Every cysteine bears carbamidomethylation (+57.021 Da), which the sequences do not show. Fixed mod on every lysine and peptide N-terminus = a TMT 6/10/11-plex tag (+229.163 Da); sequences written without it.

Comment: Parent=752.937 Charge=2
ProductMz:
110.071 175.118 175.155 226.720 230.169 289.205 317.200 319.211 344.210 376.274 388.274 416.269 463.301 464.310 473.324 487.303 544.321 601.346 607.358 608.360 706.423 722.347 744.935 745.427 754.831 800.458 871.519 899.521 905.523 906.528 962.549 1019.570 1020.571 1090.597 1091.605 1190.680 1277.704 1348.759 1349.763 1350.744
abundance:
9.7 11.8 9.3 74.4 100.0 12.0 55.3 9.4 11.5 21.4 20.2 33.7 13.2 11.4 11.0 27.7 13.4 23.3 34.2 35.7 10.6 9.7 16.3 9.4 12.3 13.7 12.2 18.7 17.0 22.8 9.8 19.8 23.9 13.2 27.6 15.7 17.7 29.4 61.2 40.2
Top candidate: SVAGGPTVGSSK (0.99)
Modified residues: only the fixed ones
Elemental formula: C59[13C]8H115N15[15N]2O21
Monoisotopic mass: 1503.8663 Da
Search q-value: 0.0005
Neutral mass: 1503.859 Da
Stretches of unproven order: P6-T7, G9-S10
Fragment matches:
230.17 → intact tag
289.21 → a(1)
317.20 → b(1)
376.27 → y(1)
388.27 → a(2)
416.27 → b(2)
463.30 → y(2)
487.30 → b(3)
544.32 → b(4)
601.35 → b(5)
607.36 → y(4)
706.42 → y(5)

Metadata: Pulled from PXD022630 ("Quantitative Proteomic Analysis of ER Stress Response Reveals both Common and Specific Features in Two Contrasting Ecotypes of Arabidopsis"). Source species: Arabidopsis thaliana. Proteins were proteolysed with trypsin. Fragment spectra were generated by HCD and measured on Q Exactive.